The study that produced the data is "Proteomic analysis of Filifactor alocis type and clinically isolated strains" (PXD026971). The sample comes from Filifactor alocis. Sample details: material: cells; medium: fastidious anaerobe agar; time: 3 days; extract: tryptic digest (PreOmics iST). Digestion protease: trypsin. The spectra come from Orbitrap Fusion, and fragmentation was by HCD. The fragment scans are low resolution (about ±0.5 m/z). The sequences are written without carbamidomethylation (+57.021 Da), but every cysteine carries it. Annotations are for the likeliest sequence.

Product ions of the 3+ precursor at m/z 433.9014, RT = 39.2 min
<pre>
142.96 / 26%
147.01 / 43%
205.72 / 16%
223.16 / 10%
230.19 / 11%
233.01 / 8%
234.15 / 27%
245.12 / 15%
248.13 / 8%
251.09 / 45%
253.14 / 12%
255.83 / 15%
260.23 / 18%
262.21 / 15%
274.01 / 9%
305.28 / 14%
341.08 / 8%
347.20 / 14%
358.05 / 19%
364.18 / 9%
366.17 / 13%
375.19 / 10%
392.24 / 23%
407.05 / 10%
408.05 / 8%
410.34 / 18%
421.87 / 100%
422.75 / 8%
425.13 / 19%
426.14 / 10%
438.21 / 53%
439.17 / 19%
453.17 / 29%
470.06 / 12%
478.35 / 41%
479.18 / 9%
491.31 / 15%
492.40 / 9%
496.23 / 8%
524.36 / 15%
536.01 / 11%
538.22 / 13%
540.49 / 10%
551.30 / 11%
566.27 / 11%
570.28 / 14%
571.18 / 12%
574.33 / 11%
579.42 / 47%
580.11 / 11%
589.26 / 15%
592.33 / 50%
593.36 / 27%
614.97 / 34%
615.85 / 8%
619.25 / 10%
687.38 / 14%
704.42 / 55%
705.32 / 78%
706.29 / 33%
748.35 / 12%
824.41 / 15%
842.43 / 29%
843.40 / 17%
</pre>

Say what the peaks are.
147.01 y1, 248.13 y2, 305.28 y3, 392.24 y4, 491.31 y5, 592.33 y6, 705.32 y7, 842.43 y8, 421.87 y8^2+, 478.35 y9^2+, 536.01 y10^2+, 579.42 y11^2+, 614.97 y12^2+, 142.96 b2, 230.19 b3 or y2-H2O, 706.29 y7 M+1, 843.40 y8 M+1

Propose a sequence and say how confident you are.
1. AASDLHLTVSGTK	0.99

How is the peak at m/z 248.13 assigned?
What appears at m/z 248.13 is y2, namely the last 2 residues (TK), charge 1+.